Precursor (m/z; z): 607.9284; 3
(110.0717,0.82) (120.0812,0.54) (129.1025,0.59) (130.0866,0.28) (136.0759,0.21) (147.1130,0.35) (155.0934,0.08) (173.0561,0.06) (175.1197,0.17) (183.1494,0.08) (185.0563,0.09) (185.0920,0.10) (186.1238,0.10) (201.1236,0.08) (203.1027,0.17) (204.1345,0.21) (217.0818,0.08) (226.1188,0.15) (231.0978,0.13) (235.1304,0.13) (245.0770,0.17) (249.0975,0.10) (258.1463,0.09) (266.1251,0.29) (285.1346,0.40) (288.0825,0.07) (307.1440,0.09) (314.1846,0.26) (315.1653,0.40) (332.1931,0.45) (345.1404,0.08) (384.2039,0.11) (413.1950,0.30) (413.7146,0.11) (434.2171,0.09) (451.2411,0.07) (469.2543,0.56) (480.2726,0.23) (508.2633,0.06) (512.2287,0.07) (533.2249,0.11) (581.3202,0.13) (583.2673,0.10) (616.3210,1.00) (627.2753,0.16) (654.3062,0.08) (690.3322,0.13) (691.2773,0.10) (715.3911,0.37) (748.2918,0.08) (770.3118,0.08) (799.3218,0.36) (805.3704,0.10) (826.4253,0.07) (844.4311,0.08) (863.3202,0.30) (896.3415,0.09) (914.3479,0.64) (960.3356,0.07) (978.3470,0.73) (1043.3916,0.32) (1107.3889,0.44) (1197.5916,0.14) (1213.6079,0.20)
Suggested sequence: M(ox)EREEGDDEVFHQGK
Conf.: very high, 99%
Cleavages seen: 10 of 14
Measured neutral mass: 1820.763 Da
Residues whose order the peaks leave open: M1-E5
Interpreted peaks:
| m/z | ion |
|---|---|
| 147.1130 | y1 |
| 204.1345 | y2 |
| 332.1931 | y3 |
| 469.2543 | y4 |
| 235.1304 | y4²⁺ |
| 616.3210 | y5 |
| 715.3911 | y6 |
| 844.4311 | y7 |
| 691.2773 | b5 |
| 748.2918 | b6 |
| 863.3202 | b7 |
| 978.3470 | b8 |
| 1107.3889 | b9 |
| 129.1025 | y1-H2O |
| 130.0866 | y1-NH3 |
| 186.1238 | y2-H2O |
| 314.1846 | y3-H2O |
| 315.1653 | y3-NH3 |
| 451.2411 | y4-H2O |
| 826.4253 | y7-H2O |
| 413.7146 | y7-H2O²⁺ |
| 627.2753 | b5-CH4SO |
| 799.3218 | b7-CH4SO |
| 914.3479 | b8-CH4SO |
| 960.3356 | b8-H2O |
| 1043.3916 | b9-CH4SO |
| 173.0561 | int. GD |
| 217.0818 | int. DE-CO |
| 245.0770 | int. DE |
| 266.1251 | int. HQ |
| 285.1346 | int. FH |
| 288.0825 | int. GDD |
| 384.2039 | int. VFH |
| 413.1950 | int. FHQ |
| 110.0717 | immonium H |
| 120.0812 | immonium F |

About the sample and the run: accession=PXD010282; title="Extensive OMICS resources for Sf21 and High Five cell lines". Species in the dataset: Spodoptera frugiperda and Trichoplusia ni. Recorded for this sample: strain: Sf21; material: cells; extract: tryptic peptides, high pH reversed-phase prefractionated; method: MaxQuant Andromeda peak list, HCD FTMS. Protein digestion was performed with trypsin. Fragment peaks have been charge-reduced to 1+ wherever their charge could be determined.